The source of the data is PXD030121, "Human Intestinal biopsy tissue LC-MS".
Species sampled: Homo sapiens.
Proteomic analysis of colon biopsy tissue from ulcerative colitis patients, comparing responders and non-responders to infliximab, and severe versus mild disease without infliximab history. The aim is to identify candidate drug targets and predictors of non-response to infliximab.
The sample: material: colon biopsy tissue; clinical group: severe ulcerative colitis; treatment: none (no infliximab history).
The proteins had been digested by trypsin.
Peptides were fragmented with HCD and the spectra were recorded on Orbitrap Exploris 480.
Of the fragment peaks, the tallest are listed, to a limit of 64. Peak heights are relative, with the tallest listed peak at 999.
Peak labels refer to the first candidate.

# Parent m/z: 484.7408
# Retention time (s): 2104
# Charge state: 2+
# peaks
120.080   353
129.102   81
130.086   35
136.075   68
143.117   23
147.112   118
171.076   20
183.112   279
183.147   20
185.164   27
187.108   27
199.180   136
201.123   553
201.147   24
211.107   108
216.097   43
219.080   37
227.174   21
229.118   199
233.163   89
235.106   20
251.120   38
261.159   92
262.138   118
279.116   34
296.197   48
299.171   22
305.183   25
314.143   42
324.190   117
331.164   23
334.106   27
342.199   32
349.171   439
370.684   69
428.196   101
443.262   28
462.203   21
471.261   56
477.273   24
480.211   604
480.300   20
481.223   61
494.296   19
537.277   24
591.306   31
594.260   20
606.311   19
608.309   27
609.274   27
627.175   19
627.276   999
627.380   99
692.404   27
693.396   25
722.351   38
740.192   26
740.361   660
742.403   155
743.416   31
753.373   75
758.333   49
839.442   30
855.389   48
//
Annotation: 147.112: y1 +K, 262.138: y2 +D, 349.171: y3 +S, 480.211: y4 +M, 627.276: y5 +F, 314.143: y5++, 740.361: y6 +I, 370.684: y6++, 229.118: b2 +EV, 342.199: b3 +I, 129.102: y1-H2O, 130.086: y1-NH3, 331.164: y3-H2O, 462.203: y4-H2O, 609.274: y5-H2O, 722.351: y6-H2O, 211.107: b2-H2O, 324.190: b3-H2O, 471.261: b4-H2O, 201.123: a2, 219.080: internal MS, 233.163: internal IF-CO, 251.120: internal FM-CO, 261.159: internal IF, 279.116: internal FM, 334.106: internal MSD, 120.080: imm F
Ranking: {"EVIFMSDK": "almost certain, 99%"}
Chemical formula: C43H69N9O14S
Matched intensity: 74%
Bond coverage: 6 of 7
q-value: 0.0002
From protein: Deoxycytidylate deaminase (DCTD, P32321)
Position in protein: 124-131
Protein's organism: Homo sapiens
Residues whose order the peaks leave open: E1-V2